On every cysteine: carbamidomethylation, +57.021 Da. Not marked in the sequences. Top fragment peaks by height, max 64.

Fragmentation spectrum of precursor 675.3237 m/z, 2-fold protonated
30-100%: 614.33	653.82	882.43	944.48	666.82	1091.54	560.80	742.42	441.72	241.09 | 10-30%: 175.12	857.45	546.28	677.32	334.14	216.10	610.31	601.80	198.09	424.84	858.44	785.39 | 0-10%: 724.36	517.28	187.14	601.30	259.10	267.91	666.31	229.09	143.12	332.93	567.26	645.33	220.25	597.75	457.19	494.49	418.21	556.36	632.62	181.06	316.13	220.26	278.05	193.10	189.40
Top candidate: (carb)-SQFSDKPVQDR
Assignment confidence: firm
Close rivals: none
Molecular formula: C56H88N18O21 | Precursor mass error: -3.2 ppm | Matched intensity: 52% | Protein: Chitinase domain-containing protein 1 (CHID1, Q9BWS9) | Position in protein: 38-48 | Organism: Homo sapiens | Neutral mass: 1348.633 Da
Matched peaks: 614.33 y5+; 944.48 y8+; 666.82 parent-NH3++; 1091.54 y9+; 742.42 y6+; 241.09 b2-H2O+; 175.12 y1+; 857.45 y7+; 546.28 y9++; 610.31 y10++; 601.80 y10-NH3++; 517.28 y4+; 601.30 y10-H2O++; 259.10 b2+; 666.31 parent-H2O++; 418.21 y3+

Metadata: Organism(s): Homo sapiens. Sample details: strain: NB4; material: cells; medium: RPMI-1640; method: label-free nanoLC-MS/MS, Q Exactive, Top10 HCD. Digest: trypsin. Dissociation method: HCD.